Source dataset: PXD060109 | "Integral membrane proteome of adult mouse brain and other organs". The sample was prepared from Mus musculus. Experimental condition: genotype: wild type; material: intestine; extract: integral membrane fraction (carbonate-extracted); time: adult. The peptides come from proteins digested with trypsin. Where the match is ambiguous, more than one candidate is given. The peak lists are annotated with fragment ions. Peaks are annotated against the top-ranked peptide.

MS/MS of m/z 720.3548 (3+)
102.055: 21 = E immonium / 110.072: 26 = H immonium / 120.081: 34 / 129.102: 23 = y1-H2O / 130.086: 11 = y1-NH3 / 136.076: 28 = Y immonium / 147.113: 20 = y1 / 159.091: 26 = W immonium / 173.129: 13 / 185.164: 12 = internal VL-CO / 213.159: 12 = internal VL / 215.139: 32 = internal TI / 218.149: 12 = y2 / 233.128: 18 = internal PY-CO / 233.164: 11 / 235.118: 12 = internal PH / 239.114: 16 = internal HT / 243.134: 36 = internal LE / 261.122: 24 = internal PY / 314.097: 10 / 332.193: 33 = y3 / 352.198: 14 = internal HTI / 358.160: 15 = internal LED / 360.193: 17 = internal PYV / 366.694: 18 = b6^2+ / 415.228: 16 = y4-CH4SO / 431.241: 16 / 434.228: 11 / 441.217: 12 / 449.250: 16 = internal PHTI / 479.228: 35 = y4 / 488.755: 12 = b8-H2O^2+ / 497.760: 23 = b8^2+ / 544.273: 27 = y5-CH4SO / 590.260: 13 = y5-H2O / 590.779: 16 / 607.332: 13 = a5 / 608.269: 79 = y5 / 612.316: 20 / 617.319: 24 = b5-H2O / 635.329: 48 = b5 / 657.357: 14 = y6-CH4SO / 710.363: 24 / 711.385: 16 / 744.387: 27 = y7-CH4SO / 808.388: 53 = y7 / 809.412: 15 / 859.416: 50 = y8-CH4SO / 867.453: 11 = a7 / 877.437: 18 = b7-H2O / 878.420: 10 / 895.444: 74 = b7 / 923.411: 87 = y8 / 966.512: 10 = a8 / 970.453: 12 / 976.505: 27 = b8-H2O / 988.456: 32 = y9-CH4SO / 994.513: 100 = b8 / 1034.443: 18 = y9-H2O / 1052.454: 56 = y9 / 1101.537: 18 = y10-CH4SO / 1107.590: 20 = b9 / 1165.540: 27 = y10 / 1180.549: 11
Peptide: WPHTIPYVLEDSLEM[+15.9949]NAK, 99%
Chemical formula: C98H147N23O30S; Monoisotopic mass: 2158.0405 Da; Precursor error: +1.0 ppm; Matched intensity: 86%; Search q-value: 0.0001; From protein: Meprin A subunit beta (Mep1b, Q61847); Protein positions: 72-89; Measured neutral mass: 2158.043 Da